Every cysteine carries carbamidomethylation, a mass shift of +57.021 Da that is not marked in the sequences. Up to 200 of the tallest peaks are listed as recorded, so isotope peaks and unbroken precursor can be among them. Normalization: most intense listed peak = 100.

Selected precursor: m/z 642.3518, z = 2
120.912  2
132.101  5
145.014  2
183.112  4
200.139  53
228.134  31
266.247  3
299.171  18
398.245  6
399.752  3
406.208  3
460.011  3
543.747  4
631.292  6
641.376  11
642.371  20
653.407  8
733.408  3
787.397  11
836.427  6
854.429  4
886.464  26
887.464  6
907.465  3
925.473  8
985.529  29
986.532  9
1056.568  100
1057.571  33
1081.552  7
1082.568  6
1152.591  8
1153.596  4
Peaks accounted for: 132.101 [y1 +L], 631.292 [y6], 787.397 [y7 +R], 886.464 [y8 +V], 985.529 [y9 +V], 1056.568 [y10 +A], 228.134 [b2 +NI], 299.171 [b3 +A], 398.245 [b4 +V], 653.407 [b6 +VR], 1081.552 [b10], 1152.591 [b11 +A], 200.139 [a2], 887.464 [y8 M+1], 986.532 [y9 M+1], 1057.571 [y10 M+1], 1153.596 [b11 M+1]
Peptide candidates:
#1 NIAVVRPDESAL [99%]
Molecular formula: C55H94N16O19 | Calculated monoisotopic mass: 1282.6881 Da | Error: +0.7 ppm | Matched intensity: 81% | Backbone bonds with an ion: 7 of 11 | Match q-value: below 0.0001 | Organism: Ferrimicrobium acidiphilum | Cleavage: one end was not made by the enzyme | Order taken from the database: N1-I2, P7-S10

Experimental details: The sample under study is from Ferrimicrobium acidiphilum DSM 19497. The sample: strain: DSM 19497; material: cells. Proteins were digested with trypsin. Fragment spectra were generated by HCD and measured on Orbitrap Fusion.